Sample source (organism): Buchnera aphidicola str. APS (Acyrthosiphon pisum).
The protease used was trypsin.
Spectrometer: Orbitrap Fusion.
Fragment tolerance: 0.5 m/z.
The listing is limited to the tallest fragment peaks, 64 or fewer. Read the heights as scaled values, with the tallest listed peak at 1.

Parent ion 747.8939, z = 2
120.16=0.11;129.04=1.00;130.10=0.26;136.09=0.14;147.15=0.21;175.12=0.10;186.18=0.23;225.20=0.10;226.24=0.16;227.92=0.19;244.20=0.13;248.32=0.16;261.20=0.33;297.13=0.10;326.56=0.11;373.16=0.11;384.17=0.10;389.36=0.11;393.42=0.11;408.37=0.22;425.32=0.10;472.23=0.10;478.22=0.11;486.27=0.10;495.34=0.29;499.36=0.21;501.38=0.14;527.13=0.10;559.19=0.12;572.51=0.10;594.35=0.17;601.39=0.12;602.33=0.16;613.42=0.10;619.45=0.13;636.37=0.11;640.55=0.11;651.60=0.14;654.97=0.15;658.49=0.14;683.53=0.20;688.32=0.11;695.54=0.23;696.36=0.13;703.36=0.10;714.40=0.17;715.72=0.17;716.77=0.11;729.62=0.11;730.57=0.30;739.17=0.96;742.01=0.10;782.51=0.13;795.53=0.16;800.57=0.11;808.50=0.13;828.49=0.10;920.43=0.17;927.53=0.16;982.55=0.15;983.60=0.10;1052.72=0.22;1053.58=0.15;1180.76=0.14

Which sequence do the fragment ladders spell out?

The precursor, m/z 747.8939 with charge state 2+, has neutral mass 1493.773 Da.

y series | from C-terminus | start H2O + H+ (19.018):
y1 147.15: +128.13 = K/Q
y2 261.20: +114.05 = N
y3 408.37: +147.17 = F
y4 495.34: +86.97 = S
y5 594.35: +99.01 = V
y6 695.54: +101.19 = T
y7 808.50: +112.96 = L/I
y9 1052.72: +244.22 = possibly D + E, or F + P, or L/I + M, or M(+15.99) + P
y10 1180.76: +128.04 = K/Q
The whole peptide (MH+) lies 314.02 above the last y ion, matching possibly K/Q + W

From the N-terminus, the b series, with one proton (1.007) as its origin:
b? 572.51: +571.50 = residues left unassigned
b? 800.57: +228.06 = possibly D + L/I, or E + V, or M + P, or N + N

From b 572.51, y 1052.72 and the neutral mass: 129.44 = E
From b 572.51, y 808.50 and the neutral mass: 114.78 = D

Reading, N- to C-terminus: <gap 314.02>(K/Q)EDLTVSFN(K/Q) (unresolved stretches are given as masses). L = Leu or Ile.

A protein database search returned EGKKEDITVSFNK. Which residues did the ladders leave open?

EGK weighs 314.159, for the gap of 314.02.
Peptide mass: 1493.773 Da (calculated).

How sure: 99%
Interpreted peaks: 147.15: y(1); 261.20: y(2); 408.37: y(3); 495.34: y(4); 594.35: y(5); 695.54: y(6); 808.50: y(7); 1052.72: y(9); 1180.76: y(10); 654.97: y(11)^2; 683.53: y(12)^2; 572.51: b(5); 800.57: b(7); 129.04: y(1)-18; 244.20: y(2)-17; 425.32: b(4)-18; 782.51: b(7)-18; 982.55: b(9)-18; 739.17: precursor-18^2; 120.16: imm(F); 696.36: y(6) iso1; 1053.58: y(9) iso1